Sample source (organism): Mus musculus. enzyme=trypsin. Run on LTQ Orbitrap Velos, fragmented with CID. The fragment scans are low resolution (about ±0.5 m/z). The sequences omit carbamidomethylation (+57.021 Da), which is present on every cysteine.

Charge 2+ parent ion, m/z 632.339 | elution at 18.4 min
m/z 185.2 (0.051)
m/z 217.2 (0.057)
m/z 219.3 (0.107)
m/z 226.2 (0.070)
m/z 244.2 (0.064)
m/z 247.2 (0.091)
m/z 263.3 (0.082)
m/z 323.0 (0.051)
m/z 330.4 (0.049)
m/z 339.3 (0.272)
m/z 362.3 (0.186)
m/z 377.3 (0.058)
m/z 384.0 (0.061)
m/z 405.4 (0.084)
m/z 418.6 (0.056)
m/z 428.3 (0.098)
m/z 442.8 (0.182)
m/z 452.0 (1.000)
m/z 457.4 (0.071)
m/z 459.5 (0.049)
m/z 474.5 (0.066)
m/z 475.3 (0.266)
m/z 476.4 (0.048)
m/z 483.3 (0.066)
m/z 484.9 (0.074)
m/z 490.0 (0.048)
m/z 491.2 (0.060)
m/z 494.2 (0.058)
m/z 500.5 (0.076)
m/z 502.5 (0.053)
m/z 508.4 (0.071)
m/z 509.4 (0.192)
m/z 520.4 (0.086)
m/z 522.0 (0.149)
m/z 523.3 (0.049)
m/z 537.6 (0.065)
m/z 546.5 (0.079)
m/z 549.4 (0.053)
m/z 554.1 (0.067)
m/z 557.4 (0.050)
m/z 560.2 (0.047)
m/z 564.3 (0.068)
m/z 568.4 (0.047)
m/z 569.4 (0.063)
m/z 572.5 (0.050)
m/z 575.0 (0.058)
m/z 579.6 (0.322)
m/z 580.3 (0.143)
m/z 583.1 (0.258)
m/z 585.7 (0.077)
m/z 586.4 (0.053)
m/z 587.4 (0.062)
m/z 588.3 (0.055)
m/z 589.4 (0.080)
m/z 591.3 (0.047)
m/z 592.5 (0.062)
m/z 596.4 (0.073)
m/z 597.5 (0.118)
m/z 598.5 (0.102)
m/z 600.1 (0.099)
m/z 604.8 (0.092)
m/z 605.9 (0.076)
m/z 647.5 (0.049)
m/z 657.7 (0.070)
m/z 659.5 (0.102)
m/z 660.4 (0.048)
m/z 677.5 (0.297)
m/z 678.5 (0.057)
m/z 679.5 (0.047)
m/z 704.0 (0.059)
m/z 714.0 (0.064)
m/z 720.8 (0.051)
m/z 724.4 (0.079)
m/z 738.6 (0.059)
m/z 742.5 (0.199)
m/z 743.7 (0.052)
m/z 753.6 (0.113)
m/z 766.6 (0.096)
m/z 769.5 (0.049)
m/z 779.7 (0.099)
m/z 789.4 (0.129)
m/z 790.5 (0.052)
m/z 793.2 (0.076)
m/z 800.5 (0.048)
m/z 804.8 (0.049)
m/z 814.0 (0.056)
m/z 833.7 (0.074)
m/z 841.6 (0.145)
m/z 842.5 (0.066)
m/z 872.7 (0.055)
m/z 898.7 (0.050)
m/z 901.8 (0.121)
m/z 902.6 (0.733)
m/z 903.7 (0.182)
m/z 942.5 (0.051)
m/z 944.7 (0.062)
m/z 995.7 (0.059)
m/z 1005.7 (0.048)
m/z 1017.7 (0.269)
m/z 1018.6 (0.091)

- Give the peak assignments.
  y4 = 475.3, y6 = 677.5, y8 = 902.6, y8(2+) = 452.0, y9 = 1017.7, y9(2+) = 509.4, y10(2+) = 583.1, b2 = 247.2, b3 = 362.3, b4 = 459.5, b5 = 587.4, b7 = 789.4, y4-H2O = 457.4, y5-H2O = 572.5, b5-H2O = 569.4, a2 = 219.3, y3 or y6(2+) = 339.3, y4 M+1 = 476.4, y6 M+1 = 678.5, b7 M+1 = 790.5, y8 M+1 = 903.7, y9 M+1 = 1018.6

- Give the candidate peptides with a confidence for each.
  1. VFDPQSDK[Label:13C(6)15N(2)]PSK[Label:13C(6)15N(2)] - very high, 99%

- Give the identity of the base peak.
  What appears at m/z 452.0 is y8(2+), namely the last 8 residues (PQSDKPSK), charge 2+.

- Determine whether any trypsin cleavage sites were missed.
  Zero missed sites.